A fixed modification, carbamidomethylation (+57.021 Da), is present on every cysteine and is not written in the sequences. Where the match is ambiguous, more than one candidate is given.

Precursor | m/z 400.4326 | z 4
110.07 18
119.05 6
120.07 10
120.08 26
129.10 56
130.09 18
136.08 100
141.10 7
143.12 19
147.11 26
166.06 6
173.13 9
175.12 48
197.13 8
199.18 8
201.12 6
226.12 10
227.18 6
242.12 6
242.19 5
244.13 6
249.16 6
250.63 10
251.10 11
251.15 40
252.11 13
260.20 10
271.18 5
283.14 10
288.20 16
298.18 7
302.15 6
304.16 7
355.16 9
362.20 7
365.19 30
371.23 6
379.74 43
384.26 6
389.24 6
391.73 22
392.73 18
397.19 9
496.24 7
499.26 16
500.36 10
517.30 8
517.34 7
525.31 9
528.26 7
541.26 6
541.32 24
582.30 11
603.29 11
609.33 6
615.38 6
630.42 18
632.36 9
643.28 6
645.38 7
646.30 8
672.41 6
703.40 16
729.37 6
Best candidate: LHNYDYFM[Oxidation]HNTK
Match probability: 0.99
Mods: oxidation on M8
Formula: C72H99N19O21S
Calculated monoisotopic mass: 1597.6984 Da
Mass error: +1.8 ppm
Intensity explained: 42%
Backbone bonds with an ion: 9 of 11
Residues the ladder does not order: L1-H2, N10-T11
Matched peaks: immonium H = 110.07, immonium F = 120.08, y(1)-H2O = 129.10, y(1)-NH3 = 130.09, immonium Y = 136.08, y(1) = 147.11, b(2) = 251.15, y(3) = 362.20, b(3) = 365.19, y(6)++ = 397.19, y(4) = 499.26, b(4) = 528.26, y(5)-CH4SO = 582.30, b(5) = 643.28, y(5) = 646.30, y(6)-CH4SO = 729.37

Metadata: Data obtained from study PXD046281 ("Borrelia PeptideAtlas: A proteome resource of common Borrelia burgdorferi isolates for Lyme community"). Taxon: Borreliella burgdorferi. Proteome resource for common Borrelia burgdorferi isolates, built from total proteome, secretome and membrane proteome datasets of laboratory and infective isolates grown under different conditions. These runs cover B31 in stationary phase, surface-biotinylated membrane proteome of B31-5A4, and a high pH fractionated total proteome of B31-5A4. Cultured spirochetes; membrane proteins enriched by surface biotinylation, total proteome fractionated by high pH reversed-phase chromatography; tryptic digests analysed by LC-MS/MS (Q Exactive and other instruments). Sample conditions: run type: fraction series; strain: B31-5A4; extract: total proteome, high pH reversed-phase fractionation; fraction: fraction 8.